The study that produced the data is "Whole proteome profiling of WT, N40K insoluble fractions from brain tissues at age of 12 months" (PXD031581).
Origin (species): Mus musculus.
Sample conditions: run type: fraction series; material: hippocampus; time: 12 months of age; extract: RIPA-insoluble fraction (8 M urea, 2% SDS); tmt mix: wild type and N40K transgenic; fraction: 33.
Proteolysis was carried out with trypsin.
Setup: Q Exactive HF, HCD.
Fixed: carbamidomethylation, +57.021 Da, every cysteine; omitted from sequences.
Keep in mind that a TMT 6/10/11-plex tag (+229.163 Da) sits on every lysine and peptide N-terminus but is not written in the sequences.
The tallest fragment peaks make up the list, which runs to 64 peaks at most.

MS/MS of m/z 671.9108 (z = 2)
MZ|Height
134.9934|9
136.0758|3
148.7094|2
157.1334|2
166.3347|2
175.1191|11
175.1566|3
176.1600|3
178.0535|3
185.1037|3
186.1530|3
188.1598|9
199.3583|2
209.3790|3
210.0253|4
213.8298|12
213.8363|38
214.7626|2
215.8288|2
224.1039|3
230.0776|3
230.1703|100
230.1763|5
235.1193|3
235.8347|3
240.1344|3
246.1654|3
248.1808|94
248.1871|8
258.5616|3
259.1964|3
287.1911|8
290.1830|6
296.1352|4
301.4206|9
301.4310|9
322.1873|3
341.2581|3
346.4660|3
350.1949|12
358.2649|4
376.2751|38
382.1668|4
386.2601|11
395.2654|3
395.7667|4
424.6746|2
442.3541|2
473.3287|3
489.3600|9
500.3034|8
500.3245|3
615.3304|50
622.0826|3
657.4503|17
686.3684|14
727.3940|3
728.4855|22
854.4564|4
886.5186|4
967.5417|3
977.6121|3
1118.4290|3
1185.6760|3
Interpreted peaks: 376.2751 (y1); 489.3600 (y2); 657.4503 (y4); 728.4855 (y5); 287.1911 (b1); 386.2601 (b2); 500.3034 (b3); 615.3304 (b4); 686.3684 (b5); 854.4564 (b7); 967.5417 (b8); 259.1964 (a1); 358.2649 (a2); 240.1344 (internal APA); 230.1703 (cleaved tag)
Proposed peptides: {"GVNDAPALK": "99%"}
Mods: only the fixed ones | Chemical formula: C54[13C]8H105N13[15N]2O17 | Error: +3.6 ppm | Explained intensity: 47% | Bond coverage: 7 of 8 | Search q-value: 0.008 | Measured neutral mass: 1341.807 Da | Cleavage: one end was not made by the enzyme